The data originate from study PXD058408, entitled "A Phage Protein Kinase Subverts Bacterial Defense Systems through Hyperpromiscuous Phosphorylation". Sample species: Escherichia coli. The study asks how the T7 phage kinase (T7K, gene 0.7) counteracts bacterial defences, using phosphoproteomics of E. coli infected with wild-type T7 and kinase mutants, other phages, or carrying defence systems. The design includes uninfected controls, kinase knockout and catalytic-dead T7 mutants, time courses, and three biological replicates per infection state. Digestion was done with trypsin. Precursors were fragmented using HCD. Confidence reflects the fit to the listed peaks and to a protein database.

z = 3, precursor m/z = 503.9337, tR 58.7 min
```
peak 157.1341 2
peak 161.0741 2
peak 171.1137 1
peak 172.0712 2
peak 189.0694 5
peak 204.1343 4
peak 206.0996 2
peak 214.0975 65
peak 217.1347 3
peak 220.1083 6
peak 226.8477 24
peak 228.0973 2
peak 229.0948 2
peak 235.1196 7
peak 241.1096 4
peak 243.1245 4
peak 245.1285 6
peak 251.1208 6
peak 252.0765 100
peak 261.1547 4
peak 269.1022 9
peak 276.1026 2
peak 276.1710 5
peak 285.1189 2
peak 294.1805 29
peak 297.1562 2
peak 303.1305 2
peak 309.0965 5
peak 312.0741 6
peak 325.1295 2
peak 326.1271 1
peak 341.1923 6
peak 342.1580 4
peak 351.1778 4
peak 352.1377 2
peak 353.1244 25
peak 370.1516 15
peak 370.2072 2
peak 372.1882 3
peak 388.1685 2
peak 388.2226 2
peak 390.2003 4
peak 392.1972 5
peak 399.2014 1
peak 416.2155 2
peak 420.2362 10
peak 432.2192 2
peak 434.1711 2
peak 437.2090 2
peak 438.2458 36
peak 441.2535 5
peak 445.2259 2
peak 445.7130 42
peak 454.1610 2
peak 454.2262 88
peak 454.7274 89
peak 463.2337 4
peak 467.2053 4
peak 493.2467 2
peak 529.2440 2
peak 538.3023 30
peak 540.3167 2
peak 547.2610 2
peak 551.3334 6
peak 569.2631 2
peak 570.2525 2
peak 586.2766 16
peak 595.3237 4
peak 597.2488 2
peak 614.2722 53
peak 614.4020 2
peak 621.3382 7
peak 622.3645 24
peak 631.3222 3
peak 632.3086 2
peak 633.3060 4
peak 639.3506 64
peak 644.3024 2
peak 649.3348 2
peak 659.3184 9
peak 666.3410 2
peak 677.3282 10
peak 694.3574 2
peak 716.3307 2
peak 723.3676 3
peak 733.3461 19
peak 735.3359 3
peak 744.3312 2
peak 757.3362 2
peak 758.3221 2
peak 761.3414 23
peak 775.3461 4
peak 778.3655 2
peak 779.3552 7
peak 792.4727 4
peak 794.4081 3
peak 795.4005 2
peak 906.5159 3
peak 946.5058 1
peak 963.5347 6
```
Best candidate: MGSTGIGNGIAIPHGK, probability 0.90
Formula: C64H108N20O20S; Taxon: Escherichia coli; Order not fixed by the main ion series: M1-G2, T4-G5, G15-K16
Interpreted peaks: 161.0741 is a2, 189.0694 is b2, 204.1343 is y2, 276.1026 is b3, 276.1710 is y5^2, 341.1923 is y3, 388.2226 is y8-NH3^2, 420.2362 is y4-H2O, 434.1711 is b5, 438.2458 is y4, 529.2440 is b6-H2O, 547.2610 is b6, 551.3334 is y5, 586.2766 is b7-H2O, 622.3645 is y6, 757.3362 is b9-H2O, 758.3221 is b9-NH3, 775.3461 is b9, 792.4727 is y8, 906.5159 is y9, 946.5058 is y10-NH3, 963.5347 is y10